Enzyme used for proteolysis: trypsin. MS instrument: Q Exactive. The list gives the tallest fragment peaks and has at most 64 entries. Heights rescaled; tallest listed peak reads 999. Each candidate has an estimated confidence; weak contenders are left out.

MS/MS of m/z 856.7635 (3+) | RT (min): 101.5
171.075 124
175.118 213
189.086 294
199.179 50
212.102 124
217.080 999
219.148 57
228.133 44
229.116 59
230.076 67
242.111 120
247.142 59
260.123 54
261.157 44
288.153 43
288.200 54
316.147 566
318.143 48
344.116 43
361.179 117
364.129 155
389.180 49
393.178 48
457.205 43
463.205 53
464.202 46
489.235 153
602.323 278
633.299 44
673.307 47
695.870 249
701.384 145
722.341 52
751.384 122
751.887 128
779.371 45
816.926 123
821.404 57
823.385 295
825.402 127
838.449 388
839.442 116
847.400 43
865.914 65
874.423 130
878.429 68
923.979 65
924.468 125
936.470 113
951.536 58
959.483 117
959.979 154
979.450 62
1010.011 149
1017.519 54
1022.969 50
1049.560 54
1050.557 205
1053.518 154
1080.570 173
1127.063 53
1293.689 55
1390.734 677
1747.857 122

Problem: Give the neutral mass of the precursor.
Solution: 2567.269 Da, where the mass equals 3 times (m/z − 1.00728).

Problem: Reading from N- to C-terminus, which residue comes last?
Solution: Arginine (R).

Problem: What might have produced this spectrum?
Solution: SEVFSTAVDNQPNVEIHVLQGER (prob. 0.99)

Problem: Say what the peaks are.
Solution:
175.118: y1
189.086: a2
212.102: internal-PN
217.080: b2
219.148: internal-VF-CO
229.116: internal-EV
230.076: internal-DN
242.111: internal-STA-H2O
247.142: internal-VF
260.123: internal-STA
288.153: a3
316.147: b3
361.179: y3
489.235: y4
602.323: y5
695.870: y12++
701.384: y6
722.341: b7
751.384: y13-NH3++
751.887: y13-NH3++ M+1
816.926: y14++
821.404: b8
838.449: y7
865.914: y15-NH3++
874.423: y15++
923.979: y16++
951.536: y8
959.483: y17++
959.979: y17++ M+1
1010.011: y18++
1053.518: y19++
1080.570: y9
1127.063: y20++
1293.689: y11
1390.734: y12
1747.857: y15